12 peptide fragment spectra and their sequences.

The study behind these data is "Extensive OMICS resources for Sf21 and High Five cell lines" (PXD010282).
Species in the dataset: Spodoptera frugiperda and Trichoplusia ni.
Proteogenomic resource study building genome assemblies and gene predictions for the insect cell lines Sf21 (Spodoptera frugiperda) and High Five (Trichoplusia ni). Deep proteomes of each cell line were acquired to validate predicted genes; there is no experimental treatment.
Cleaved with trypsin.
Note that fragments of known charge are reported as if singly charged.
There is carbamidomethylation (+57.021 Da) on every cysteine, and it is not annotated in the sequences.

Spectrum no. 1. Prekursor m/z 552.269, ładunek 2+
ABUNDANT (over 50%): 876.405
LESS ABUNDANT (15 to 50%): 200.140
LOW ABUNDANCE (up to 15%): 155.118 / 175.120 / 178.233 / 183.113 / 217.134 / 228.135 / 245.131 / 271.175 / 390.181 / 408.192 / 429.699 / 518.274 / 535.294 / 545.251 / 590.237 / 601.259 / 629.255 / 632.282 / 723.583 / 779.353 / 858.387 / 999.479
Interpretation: NLPFSHCTK (99%)
Species: Trichoplusia ni
Order taken from the database: N1-L2, C7-K9
Assigned peaks: 408.192: y3 +CTK | 545.251: y4 +H | 632.282: y5 +S | 779.353: y6 +F | 390.181: y6²⁺ | 876.405: y7 +P | 228.135: b2 +NL | 858.387: y7-H2O | 429.699: y7-H2O²⁺ | 200.140: a2 | 217.134: internal PF-CO | 245.131: internal PF | 629.255: internal PFSHC

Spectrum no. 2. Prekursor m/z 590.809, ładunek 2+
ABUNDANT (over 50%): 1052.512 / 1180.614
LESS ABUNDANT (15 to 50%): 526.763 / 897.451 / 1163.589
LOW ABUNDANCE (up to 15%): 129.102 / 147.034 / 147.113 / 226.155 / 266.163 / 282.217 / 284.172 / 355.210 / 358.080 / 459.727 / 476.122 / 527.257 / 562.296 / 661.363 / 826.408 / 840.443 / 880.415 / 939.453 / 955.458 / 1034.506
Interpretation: KPDGEWIAHK (99%)
Species: Trichoplusia ni
Order taken from the database: G4-I7
Assigned peaks: 147.113: y1 +K | 284.172: y2 +H | 355.210: y3 +A | 840.443: y7 | 955.458: y8 +D | 1052.512: y9 +P | 526.763: y9²⁺ | 226.155: b2 +KP | 826.408: b7 | 897.451: b8 +A | 1034.506: b9 +H | 129.102: y1-H2O | 266.163: y2-H2O | 880.415: b8-NH3 | 1180.614: parent

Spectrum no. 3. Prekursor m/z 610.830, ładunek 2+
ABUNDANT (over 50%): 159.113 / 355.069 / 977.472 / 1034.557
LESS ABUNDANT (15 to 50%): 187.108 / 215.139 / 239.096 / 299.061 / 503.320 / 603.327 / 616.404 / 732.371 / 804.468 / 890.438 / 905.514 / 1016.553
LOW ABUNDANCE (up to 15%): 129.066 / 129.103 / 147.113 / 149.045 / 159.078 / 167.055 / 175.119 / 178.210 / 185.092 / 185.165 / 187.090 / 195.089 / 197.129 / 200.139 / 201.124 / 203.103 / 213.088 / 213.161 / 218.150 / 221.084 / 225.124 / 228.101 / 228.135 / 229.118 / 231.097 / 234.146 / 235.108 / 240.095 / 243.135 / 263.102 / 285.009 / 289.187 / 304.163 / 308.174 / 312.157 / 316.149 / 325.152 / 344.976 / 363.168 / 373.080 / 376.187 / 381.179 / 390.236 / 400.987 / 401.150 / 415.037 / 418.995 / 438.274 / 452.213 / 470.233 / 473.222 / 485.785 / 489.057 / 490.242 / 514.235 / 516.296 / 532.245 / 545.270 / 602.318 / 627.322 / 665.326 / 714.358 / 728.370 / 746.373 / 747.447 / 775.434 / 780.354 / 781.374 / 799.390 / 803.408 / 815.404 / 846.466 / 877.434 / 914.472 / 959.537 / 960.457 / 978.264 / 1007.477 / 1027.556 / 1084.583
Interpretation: SVETGMLLTAAK (99%)
Species: Trichoplusia ni
Order taken from the database: S1-V2
Assigned peaks: 147.113: y1 +K | 218.150: y2 +A | 289.187: y3 +A | 390.236: y4 +T | 503.320: y5 +L | 616.404: y6 +L | 747.447: y7 +M | 804.468: y8 +G | 905.514: y9 +T | 1034.557: y10 +E | 187.108: b2 +SV | 316.149: b3 +E | 129.103: y1-H2O | 200.139: y2-H2O | 201.124: y2-NH3 | 1016.553: y10-H2O | 914.472: b9-H2O | 159.113: a2 | 602.318: parent-NH3²⁺

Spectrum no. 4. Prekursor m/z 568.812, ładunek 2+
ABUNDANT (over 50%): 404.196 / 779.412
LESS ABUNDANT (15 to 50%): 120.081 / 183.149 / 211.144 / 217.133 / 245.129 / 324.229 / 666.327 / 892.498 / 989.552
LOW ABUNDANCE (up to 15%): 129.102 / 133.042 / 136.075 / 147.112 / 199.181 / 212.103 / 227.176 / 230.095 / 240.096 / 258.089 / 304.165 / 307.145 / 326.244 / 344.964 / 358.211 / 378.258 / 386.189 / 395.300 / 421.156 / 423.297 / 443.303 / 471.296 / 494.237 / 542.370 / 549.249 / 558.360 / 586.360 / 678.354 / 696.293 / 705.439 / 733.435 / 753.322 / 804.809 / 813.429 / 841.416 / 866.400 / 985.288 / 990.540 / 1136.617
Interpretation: FPLLVYPCK (99%)
Order taken from the database: V5-Y6
Assigned peaks: 147.112: y1 +K | 307.145: y2 +C | 404.196: y3 +P | 666.327: y5 +VY | 779.412: y6 +L | 892.498: y7 +L | 989.552: y8 +P | 245.129: b2 +FP | 358.211: b3 +L | 471.296: b4 +L | 733.435: b6 +VY | 129.102: y1-H2O | 386.189: y3-H2O | 549.249: y4-H2O | 217.133: a2 | 443.303: a4 | 1136.617: parent | 183.149: internal PL-CO | 199.181: internal LL-CO | 211.144: internal PL | 227.176: internal LL | 230.095: internal PC-CO | 258.089: internal PC | 324.229: internal PLL | 326.244: internal LLV | 421.156: internal YPC | 423.297: internal PLLV | 586.360: internal PLLVY | 120.081: imm F | 133.042: imm C(cam) | 136.075: imm Y

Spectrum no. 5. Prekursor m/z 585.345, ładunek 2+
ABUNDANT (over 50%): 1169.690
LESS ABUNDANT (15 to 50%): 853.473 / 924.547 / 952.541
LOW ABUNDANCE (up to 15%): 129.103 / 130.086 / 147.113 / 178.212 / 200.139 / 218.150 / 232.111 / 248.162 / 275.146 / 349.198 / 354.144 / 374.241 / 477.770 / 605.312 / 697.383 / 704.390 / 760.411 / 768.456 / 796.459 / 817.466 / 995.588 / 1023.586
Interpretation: CVRPALVGVAK (99%)
Order taken from the database: C1-L6
Assigned peaks: 147.113: y1 +K | 218.150: y2 +A | 374.241: y4 +GV | 697.383: b6 | 349.198: b6²⁺ | 796.459: b7 +V | 853.473: b8 +G | 952.541: b9 +V | 1023.586: b10 +A | 129.103: y1-H2O | 130.086: y1-NH3 | 200.139: y2-H2O | 232.111: a2 | 768.456: a7 | 924.547: a9 | 995.588: a10 | 1169.690: parent

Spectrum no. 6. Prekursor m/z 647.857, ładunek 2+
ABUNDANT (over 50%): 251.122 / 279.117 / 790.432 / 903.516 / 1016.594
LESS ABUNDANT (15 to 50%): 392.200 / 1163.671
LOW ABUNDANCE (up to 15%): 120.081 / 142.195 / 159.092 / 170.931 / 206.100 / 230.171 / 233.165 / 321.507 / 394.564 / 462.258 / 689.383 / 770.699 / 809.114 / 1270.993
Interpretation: MFLLTNLSEVK (99%)
Species: Trichoplusia ni
Order taken from the database: N6-L7, S8-K11
Assigned peaks: 462.258: y4 | 689.383: y6 +NL | 790.432: y7 +T | 903.516: y8 +L | 1016.594: y9 +L | 1163.671: y10 +F | 279.117: b2 +MF | 392.200: b3 +L | 251.122: a2 | 120.081: imm F

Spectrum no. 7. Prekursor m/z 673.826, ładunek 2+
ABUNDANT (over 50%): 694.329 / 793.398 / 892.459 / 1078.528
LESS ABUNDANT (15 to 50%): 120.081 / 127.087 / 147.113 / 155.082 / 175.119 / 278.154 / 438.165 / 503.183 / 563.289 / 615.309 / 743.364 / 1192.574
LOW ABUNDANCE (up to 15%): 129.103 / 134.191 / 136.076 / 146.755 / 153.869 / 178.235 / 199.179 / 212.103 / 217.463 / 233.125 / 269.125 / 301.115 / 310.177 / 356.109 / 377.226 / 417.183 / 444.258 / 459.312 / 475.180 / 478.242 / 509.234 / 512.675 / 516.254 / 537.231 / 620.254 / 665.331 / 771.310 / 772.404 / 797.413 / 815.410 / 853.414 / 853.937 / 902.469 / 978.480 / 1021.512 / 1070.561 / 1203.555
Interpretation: GPNGEVVMGEVMK (99%)
Order taken from the database: G1-P2, G9-E10
Assigned peaks: 147.113: y1 +K | 278.154: y2 +M | 377.226: y3 +V | 563.289: y5 +GE | 694.329: y6 +M | 793.398: y7 +V | 892.459: y8 +V | 1021.512: y9 +E | 1078.528: y10 +G | 1192.574: y11 +N | 155.082: b2 +GP | 269.125: b3 +N | 129.103: y1-H2O | 438.165: b5-NH3 | 537.231: b6-NH3 | 127.087: a2 | 212.103: internal PN | 301.115: internal NGE | 417.183: internal VMGE

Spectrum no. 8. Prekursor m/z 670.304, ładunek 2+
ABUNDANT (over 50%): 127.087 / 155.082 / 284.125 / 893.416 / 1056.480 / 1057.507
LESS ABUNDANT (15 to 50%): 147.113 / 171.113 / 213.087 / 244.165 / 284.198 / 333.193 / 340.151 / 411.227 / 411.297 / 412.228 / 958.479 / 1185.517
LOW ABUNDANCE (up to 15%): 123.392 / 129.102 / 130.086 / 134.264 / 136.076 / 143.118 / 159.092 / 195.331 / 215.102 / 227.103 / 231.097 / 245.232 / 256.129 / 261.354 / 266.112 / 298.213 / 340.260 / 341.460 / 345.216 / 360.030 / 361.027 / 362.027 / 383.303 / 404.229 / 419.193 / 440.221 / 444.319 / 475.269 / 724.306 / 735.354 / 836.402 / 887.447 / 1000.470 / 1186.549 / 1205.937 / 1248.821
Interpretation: GPEYGTMEAAWK (99%)
Order taken from the database: G1-P2, M7-E8
Assigned peaks: 147.113: y1 +K | 333.193: y2 +W | 404.229: y3 +A | 475.269: y4 +A | 735.354: y6 +ME | 836.402: y7 +T | 893.416: y8 +G | 1056.480: y9 +Y | 1185.517: y10 +E | 155.082: b2 +GP | 284.125: b3 +E | 129.102: y1-H2O | 130.086: y1-NH3 | 266.112: b3-H2O | 127.087: a2 | 256.129: a3 | 227.103: internal PE | 136.076: imm Y | 159.092: imm W

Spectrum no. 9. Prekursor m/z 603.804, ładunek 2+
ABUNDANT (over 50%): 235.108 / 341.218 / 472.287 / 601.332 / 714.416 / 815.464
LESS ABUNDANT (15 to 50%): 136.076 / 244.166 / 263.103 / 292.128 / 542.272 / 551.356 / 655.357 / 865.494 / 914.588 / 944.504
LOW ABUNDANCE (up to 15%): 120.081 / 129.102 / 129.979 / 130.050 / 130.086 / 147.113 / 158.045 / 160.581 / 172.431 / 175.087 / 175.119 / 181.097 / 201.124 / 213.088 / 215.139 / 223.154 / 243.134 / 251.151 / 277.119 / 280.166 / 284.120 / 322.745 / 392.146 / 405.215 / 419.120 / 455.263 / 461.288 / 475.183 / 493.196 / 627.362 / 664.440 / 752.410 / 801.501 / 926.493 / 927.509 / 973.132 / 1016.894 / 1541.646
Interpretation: DFETLEPSLR (99%)
Species: Trichoplusia ni
Order taken from the database: D1-F2, P7-L9
Assigned peaks: 175.119: y1 +R | 472.287: y4 +PSL | 601.332: y5 +E | 714.416: y6 +L | 815.464: y7 +T | 944.504: y8 +E | 263.103: b2 +DF | 392.146: b3 +E | 493.196: b4 +T | 455.263: y4-NH3 | 926.493: y8-H2O | 475.183: b4-H2O | 235.108: a2 | 201.124: internal SL | 215.139: internal TL | 243.134: internal LE | 277.119: internal FE | 120.081: imm F

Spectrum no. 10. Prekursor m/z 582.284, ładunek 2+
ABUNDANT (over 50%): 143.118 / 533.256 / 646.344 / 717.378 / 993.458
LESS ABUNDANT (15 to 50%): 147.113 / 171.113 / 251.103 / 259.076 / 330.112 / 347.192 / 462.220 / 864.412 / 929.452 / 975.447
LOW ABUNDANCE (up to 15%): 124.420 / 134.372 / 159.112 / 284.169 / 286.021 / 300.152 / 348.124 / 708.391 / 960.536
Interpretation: AVEM[Oxidation]ALADAEK (99%)
Species: Trichoplusia ni
Order taken from the database: A1-V2, A9-E10
Assigned peaks: 147.113: y1 +K | 347.192: y3 +AE | 462.220: y4 +D | 533.256: y5 +A | 646.344: y6 +L | 717.378: y7 +A | 864.412: y8 +M[Oxidation] | 993.458: y9 +E | 171.113: b2 +AV | 300.152: b3 +E | 929.452: y9-CH4SO | 975.447: y9-H2O | 143.118: a2 | 330.112: internal EM[Oxidation]A-H2O | 348.124: internal EM[Oxidation]A

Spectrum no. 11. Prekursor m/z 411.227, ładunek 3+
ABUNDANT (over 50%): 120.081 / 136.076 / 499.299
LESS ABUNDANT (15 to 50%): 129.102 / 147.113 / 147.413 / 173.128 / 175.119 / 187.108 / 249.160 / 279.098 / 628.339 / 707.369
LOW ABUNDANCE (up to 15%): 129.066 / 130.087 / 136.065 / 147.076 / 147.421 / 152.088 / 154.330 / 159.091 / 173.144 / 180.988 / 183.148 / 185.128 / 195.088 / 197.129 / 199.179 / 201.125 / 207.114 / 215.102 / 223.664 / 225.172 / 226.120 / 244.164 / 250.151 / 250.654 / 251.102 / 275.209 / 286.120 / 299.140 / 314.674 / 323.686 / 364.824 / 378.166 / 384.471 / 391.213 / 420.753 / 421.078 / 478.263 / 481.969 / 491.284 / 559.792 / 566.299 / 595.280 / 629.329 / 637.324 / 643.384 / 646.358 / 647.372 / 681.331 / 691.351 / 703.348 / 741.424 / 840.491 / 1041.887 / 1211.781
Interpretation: LYDVLHSEKK (99%)
Order taken from the database: S7-E8
Assigned peaks: 147.113: y1 +K | 275.209: y2 +K | 491.284: y4 +SE | 628.339: y5 +H | 314.674: y5²⁺ | 741.424: y6 +L | 840.491: y7 +V | 420.753: y7²⁺ | 478.263: y8²⁺ +D | 559.792: y9²⁺ +Y | 129.102: y1-H2O | 130.087: y1-NH3 | 249.160: a2 | 378.166: internal YDV | 136.076: imm Y

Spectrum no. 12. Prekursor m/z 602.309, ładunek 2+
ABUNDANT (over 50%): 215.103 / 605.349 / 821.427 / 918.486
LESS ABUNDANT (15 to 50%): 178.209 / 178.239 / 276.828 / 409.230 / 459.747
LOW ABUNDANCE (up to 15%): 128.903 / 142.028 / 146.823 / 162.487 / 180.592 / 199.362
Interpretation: VDAPSEPVPHR (99%)
Species: Trichoplusia ni
Order taken from the database: V1-D2, S5-E6, P7-V8, P9-R11
Assigned peaks: 409.230: y3 +PHR | 605.349: y5 +PV | 821.427: y7 +SE | 918.486: y8 +P | 459.747: y8²⁺ | 215.103: b2 +VD